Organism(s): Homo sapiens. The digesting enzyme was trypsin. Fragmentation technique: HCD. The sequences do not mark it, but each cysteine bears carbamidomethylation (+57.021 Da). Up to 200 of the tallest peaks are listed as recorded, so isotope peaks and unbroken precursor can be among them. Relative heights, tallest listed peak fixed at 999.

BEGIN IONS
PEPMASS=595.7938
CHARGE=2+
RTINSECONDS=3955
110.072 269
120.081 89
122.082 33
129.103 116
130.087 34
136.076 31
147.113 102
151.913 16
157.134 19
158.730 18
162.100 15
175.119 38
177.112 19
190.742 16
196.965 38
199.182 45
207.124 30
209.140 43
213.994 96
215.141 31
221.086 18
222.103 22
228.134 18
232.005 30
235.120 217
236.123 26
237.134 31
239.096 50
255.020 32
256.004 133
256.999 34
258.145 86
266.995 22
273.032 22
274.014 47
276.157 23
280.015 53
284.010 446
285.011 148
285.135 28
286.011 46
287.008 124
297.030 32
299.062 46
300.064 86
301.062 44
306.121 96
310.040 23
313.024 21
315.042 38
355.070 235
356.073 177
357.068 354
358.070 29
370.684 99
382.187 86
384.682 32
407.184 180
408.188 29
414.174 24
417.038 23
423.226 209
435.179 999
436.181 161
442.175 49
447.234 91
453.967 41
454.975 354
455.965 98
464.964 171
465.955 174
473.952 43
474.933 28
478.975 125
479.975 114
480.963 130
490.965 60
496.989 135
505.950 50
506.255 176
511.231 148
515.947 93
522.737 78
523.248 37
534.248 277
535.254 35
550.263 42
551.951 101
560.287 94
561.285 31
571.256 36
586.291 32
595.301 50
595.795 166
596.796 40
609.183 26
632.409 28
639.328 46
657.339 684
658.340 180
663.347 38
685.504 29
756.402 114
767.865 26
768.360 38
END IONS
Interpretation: (pyro)-QWHVPHFEK
Reliability: 99%
PTMs: cyclisation to pyroglutamate on the N-terminus | Calculated monoisotopic mass: 1189.5669 Da | Share of listed intensity explained: 45% | Bond coverage: 7 of 8 | Species: Homo sapiens | Precursor neutral mass: 1189.573 Da
Marked peaks:
| m/z | ion |
|---|---|
| 110.072 | imm. H |
| 120.081 | imm. F |
| 129.103 | y1-H2O |
| 130.087 | y1-NH3 |
| 147.113 | y1 |
| 258.145 | y2-H2O |
| 276.157 | y2 |
| 382.187 | int(PHF) |
| 384.682 | b6++ |
| 407.184 | a3 |
| 408.188 | a3 isotope |
| 423.226 | y3 |
| 435.179 | b3 |
| 436.181 | b3 isotope |
| 447.234 | y7++ |
| 506.255 | a4 |
| 511.231 | int(PHFE) |
| 522.737 | b8++ |
| 534.248 | b4 |
| 535.254 | b4 isotope |
| 560.287 | y4 |
| 595.795 | parent++ |
| 639.328 | y5-H2O |
| 657.339 | y5 |
| 658.340 | y5 isotope |
| 756.402 | y6 |
| 768.360 | b6 |